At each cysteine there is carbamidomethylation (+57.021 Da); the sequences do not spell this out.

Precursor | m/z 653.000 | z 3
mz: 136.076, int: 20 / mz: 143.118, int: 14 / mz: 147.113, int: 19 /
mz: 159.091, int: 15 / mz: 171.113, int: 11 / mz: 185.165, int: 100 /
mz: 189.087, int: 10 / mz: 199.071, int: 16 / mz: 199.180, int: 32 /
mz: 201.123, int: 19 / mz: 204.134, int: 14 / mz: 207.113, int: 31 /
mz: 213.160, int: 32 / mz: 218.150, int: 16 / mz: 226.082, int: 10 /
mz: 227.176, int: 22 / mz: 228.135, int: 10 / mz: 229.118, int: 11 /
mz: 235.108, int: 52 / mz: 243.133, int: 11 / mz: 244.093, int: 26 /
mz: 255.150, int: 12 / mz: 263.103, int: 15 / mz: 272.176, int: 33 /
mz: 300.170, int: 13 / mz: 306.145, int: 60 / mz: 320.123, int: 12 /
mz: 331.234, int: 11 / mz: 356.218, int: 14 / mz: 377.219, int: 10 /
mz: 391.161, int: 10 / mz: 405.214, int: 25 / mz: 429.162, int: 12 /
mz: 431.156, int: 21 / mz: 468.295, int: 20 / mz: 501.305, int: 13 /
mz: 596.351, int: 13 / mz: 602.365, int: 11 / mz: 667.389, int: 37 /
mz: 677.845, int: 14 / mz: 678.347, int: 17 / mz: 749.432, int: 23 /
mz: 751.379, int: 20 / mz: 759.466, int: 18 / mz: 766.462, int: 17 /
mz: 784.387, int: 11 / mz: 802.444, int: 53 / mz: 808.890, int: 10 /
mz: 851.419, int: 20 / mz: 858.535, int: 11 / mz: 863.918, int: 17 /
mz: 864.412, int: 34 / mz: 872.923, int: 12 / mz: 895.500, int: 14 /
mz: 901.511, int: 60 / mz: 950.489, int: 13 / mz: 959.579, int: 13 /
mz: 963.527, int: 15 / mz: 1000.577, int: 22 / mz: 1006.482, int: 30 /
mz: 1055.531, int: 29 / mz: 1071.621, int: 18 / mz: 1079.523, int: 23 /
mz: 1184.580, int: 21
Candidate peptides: {"LVQDFGLECEVAQHLAK": "secure, 99%"}
Mods: only the fixed ones | Theoretical neutral mass: 1955.9775 Da | Explained intensity: 38% | Backbone bonds with an ion: 14 of 16 | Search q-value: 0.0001 | Protein match: Glycerol-3-phosphate dehydrogenase (PSYICH_LOCUS5953, A0A9P0CNW8) | Residues: 480-496 | Taxon: Psylliodes chrysocephalus | Order taken from the database: L1-V2, G6-L7
Assigned peaks:
y1: 147.11
a2: 185.17
y2-NH3: 201.12
b2: 213.16
y2: 218.15
int(DFG): 320.12
y3: 331.23
int(QDF): 391.16
y4: 468.30
y5: 596.35
y6: 667.39
y12^2: 677.85
y12^2 M+1: 678.35
y7-NH3: 749.43
y13^2: 751.38
y7: 766.46
y14^2: 808.89
y15-H2O^2: 863.92
y15-NH3^2: 864.41
y15^2: 872.92
y8: 895.50
y9: 1055.53
y10: 1184.58

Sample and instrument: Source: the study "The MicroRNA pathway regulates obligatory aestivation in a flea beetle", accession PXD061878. Taxonomy: Psylliodes chrysocephalus. The sample: material: whole body, adult females (pool of 4). Proteolysis: trypsin. The instrument was Q Exactive, and the fragmentation method was HCD.